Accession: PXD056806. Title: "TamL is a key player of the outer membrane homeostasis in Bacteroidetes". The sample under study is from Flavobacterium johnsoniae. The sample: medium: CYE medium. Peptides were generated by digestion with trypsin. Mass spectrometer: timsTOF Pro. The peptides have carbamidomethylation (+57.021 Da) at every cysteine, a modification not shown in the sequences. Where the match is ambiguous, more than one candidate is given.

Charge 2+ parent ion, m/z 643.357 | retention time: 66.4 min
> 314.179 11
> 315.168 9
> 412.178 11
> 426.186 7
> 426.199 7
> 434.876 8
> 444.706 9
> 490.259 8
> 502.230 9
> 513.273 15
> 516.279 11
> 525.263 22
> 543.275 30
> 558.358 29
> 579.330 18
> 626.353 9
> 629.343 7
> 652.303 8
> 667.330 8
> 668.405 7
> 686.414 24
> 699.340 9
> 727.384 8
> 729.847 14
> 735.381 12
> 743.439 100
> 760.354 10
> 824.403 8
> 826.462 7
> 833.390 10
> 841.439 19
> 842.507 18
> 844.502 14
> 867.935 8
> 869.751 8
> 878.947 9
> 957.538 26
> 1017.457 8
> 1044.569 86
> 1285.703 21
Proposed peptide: GAISDVGQLLQGK
Match confidence: confident, 99%
Close rivals: n/a
Modified residues: none
Calculated monoisotopic mass: 1284.7038 Da
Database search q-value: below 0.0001
Taxon: Flavobacterium johnsoniae
Neutral mass: 1284.699 Da
Fragment annotation: 314.179 = y(3)-H2O+ | 315.168 = y(3)-NH3+ | 426.199 = b(5)-H2O+ | 525.263 = b(6)-H2O+ | 543.275 = b(6)+ | 558.358 = y(5)+ | 579.330 = y(11)++ | 686.414 = y(6)+ | 743.439 = y(7)+ | 824.403 = b(9)-NH3+ | 841.439 = b(9)+ | 842.507 = y(8)+ | 957.538 = y(9)+ | 1044.569 = y(10)+ | 1285.703 = parent+